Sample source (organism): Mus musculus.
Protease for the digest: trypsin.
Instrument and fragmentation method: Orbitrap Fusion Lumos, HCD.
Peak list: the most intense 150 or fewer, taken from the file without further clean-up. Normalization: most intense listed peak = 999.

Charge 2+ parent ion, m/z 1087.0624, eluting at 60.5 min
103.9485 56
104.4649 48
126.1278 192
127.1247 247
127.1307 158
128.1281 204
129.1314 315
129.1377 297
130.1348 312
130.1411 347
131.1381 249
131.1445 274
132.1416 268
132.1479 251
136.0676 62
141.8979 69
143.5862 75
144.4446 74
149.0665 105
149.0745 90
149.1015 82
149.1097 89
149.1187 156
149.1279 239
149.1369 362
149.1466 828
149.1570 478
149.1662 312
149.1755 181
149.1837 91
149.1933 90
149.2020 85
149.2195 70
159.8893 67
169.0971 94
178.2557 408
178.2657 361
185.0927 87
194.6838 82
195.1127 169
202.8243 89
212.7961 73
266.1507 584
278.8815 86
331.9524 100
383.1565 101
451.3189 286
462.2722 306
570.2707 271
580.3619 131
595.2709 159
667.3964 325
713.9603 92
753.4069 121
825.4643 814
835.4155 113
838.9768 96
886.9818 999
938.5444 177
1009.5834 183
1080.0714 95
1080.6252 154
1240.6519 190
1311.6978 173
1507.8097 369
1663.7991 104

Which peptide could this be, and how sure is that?
[+42.0106]-SSPSPPAPVAC[+57.0215]AAISASEK[+304.2071] 99%

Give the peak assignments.
451.3189 [y1], 580.3619 [y2], 667.3964 [y3], 825.4643 [y5], 938.5444 [y6], 1009.5834 [y7], 1080.6252 [y8], 1240.6519 [y9], 1311.6978 [y10], 1507.8097 [y12], 886.9818 [y15++], 595.2709 [b6], 383.1565 [b4-H2O], 266.1507 [int PPA], 462.2722 [int PPAPV], 570.2707 [int PVAC[+57.0215]AA], 126.1278 [reporter ion], 127.1247 [reporter ion], 127.1307 [reporter ion], 128.1281 [reporter ion], 129.1314 [reporter ion], 129.1377 [reporter ion], 130.1348 [reporter ion], 130.1411 [reporter ion], 131.1381 [reporter ion], 131.1445 [reporter ion], 132.1416 [reporter ion], 132.1479 [reporter ion]